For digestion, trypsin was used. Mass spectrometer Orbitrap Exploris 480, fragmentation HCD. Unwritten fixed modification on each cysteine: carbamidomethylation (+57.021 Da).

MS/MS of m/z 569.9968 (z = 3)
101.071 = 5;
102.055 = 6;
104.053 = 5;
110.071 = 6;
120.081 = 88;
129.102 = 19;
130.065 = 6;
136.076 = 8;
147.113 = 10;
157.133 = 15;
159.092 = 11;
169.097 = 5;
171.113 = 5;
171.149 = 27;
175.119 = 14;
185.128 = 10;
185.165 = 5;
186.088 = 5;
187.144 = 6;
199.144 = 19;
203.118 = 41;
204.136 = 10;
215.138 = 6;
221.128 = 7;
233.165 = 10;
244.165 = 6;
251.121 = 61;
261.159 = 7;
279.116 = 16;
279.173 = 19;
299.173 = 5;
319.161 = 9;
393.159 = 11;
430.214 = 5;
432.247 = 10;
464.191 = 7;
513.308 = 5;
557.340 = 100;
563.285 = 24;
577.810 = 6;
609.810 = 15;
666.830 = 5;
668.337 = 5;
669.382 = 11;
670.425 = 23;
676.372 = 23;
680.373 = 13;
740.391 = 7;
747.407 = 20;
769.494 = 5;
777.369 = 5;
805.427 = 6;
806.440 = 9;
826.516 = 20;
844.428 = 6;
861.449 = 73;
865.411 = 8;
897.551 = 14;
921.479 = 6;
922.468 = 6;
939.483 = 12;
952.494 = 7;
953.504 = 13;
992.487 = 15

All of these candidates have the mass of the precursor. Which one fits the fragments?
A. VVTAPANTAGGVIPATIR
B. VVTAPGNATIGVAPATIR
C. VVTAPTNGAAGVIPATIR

VVTAPTNGAAGVIPATIR, listed as C. b and y ions matched in the spectrum: 9 for A, 6 for B and 12 for C.

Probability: 0.99
Explained peaks:
* 171.15 = a2
* 175.12 = y1
* 199.14 = b2
* 279.17 = y5^2
* 299.17 = internal AAGV
* 513.31 = y11^2
* 557.34 = y5
* 669.38 = y14^2
* 670.43 = y6
* 740.39 = b8
* 769.49 = y7
* 826.52 = y8
* 897.55 = y9
* 921.48 = b11-H2O
* 922.47 = b11-NH3
* 939.48 = b11
Further peaks fit a co-eluting peptide: FMNAIMLDGK (2+, m/z 570.28): y1 147.11, y2 204.14, b2 279.12, y3 319.16, b3 393.16, y4 432.25, y5 563.29, y6 676.37, y7 747.41, y8 861.45, y9 992.49